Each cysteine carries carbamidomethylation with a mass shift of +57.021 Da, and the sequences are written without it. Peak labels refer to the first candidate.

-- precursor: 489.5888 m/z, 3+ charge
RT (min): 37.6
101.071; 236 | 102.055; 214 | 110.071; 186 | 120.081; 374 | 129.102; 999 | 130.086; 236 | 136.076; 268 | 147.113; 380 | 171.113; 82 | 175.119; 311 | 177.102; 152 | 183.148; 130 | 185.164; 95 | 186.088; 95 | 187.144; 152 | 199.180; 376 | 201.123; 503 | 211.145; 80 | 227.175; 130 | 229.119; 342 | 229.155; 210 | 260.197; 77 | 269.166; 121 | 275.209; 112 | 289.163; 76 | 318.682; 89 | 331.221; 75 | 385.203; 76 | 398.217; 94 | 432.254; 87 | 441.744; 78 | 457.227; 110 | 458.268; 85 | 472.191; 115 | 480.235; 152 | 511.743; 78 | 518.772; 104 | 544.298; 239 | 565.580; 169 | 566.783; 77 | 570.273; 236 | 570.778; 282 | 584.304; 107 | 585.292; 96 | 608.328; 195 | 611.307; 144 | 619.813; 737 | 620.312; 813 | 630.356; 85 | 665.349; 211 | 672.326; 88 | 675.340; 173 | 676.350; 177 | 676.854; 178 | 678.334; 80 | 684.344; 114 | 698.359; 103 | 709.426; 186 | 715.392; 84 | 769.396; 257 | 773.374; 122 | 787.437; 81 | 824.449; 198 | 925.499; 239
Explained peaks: 147.11 y1, 275.21 y2, 709.43 y6, 824.45 y7, 925.50 y8, 584.30 y10++, 684.34 y12++, 229.12 b2, 129.10 y1-H2O, 130.09 y1-NH3, 518.77 y9-NH3++, 611.31 y11-NH3++, 675.34 y12-H2O++, 201.12 a2, 101.07 imm Q, 102.06 imm E, 136.08 imm Y
Best candidate: VEANQTDSAYLKK
Reliability: confident, 99%
Modified residues: none
Chemical formula: C63H103N17O23
Calculated monoisotopic mass: 1465.7413 Da
Intensity explained: 36%
Residues whose order the peaks leave open: N4-Q5, S8-L11

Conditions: Proteins were cut into peptides with trypsin. Setup: Orbitrap Exploris 480, HCD.